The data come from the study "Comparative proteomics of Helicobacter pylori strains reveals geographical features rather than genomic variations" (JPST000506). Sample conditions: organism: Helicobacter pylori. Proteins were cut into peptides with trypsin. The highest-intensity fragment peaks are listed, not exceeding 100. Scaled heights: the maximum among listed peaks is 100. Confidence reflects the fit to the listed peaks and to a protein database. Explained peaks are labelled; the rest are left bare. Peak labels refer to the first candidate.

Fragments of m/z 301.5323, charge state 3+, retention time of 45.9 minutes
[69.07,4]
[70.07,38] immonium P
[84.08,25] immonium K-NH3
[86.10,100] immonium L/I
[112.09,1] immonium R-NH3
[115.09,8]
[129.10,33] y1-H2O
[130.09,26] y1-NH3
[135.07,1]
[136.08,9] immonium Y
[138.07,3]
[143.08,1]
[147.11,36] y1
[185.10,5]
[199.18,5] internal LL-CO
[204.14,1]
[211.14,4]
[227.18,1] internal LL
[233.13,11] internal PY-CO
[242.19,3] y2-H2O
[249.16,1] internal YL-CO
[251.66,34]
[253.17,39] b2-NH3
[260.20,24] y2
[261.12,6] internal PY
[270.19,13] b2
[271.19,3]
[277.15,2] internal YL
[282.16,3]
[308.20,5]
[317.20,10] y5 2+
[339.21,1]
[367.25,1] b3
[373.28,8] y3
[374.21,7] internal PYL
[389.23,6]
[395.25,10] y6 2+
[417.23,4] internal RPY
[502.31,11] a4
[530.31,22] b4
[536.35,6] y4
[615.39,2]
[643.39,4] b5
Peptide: IRPYLLK (confidence 99%)
Chemical formula: C44H75N11O9; Monoisotopic mass: 901.5749 Da; Error: +0.2 ppm; Backbone bonds with an ion: 6 of 6; Neutral mass: 901.575 Da; Residues whose order the peaks leave open: none